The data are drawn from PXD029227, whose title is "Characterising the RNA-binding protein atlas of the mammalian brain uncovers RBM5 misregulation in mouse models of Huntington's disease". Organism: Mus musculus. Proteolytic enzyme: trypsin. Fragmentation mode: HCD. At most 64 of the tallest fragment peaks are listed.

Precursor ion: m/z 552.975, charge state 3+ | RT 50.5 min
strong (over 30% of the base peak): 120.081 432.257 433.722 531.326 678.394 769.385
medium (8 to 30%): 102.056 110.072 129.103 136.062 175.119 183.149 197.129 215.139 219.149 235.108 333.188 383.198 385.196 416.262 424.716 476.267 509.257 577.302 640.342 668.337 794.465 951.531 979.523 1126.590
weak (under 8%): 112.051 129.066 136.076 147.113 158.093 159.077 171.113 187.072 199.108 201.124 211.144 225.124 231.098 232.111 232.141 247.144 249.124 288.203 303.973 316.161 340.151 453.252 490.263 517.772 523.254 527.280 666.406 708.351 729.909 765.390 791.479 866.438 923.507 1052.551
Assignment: TPVRGEEPIFVVTGR, high
Modified residues: none
Chemical formula: C74H121N21O22
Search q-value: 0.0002
Order not shown by the fragments: T1-P2, V3-E6
Interpreted peaks: 102.056 -> imm. E, 120.081 -> imm. F, 158.093 -> y1-NH3, 159.077 -> internal TG, 171.113 -> a2, 175.119 -> y1, 183.149 -> internal PI-CO, 187.072 -> internal GE, 197.129 -> internal PV, 199.108 -> b2, 201.124 -> internal VT, 211.144 -> internal PI, 219.149 -> internal FV-CO, 232.141 -> y2, 247.144 -> internal FV, 316.161 -> y3-NH3, 333.188 -> y3, 385.196 -> b7²⁺, 424.716 -> b8-H2O²⁺, 432.257 -> y4, 433.722 -> b8²⁺, 490.263 -> b9²⁺, 531.326 -> y5, 640.342 -> b6, 668.337 -> internal PVRGEE, 678.394 -> y6, 729.909 -> y13²⁺, 769.385 -> b7, 791.479 -> y7, 866.438 -> b8, 951.531 -> a9, 979.523 -> b9, 1126.590 -> b10
Probable second peptide in the scan: ELDFTEEQIHQIR, charge 3, m/z 553.28; its peaks: 288.203 -> y2, 416.262 -> y3, 666.406 -> y5, 794.465 -> y6, 923.507 -> y7, 1052.551 -> y8